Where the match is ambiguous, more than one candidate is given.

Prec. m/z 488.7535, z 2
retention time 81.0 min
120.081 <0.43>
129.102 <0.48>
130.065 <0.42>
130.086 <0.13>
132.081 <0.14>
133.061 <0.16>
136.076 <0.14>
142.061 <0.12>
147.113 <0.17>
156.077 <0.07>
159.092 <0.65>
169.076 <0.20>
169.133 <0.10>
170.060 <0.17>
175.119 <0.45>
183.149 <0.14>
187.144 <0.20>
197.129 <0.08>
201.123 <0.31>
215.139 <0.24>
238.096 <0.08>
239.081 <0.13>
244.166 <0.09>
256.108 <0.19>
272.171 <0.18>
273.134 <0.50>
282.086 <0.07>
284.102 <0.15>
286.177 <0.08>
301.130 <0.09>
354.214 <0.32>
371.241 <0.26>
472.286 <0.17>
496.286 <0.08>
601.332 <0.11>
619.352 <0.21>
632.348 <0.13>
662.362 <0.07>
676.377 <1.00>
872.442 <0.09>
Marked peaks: 175.119 y1, 371.241 y3, 472.286 y4, 619.352 y5, 676.377 y6, 301.130 b2, 354.214 y3-NH3, 284.102 b2-NH3, 273.134 a2, 169.133 PV-CO internal, 197.129 PV internal, 120.081 imm F, 159.092 imm W
Rank 1: NWGFTPVR
Estimated probability: 0.99
PTMs: none
Formula: C46H65N13O11
Calculated monoisotopic mass: 975.4926 Da
Bond coverage: 5 of 7
Species: Aspergillus fumigatus
Residues whose order the peaks leave open: N1-W2, P6-V7

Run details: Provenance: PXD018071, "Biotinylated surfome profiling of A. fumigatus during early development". The sample is from Aspergillus fumigatus CEA10. The sample: strain: CEA10; extract: SDS buffer extract. The proteins were cleaved with trypsin. Analysis was carried out on Q Exactive HF.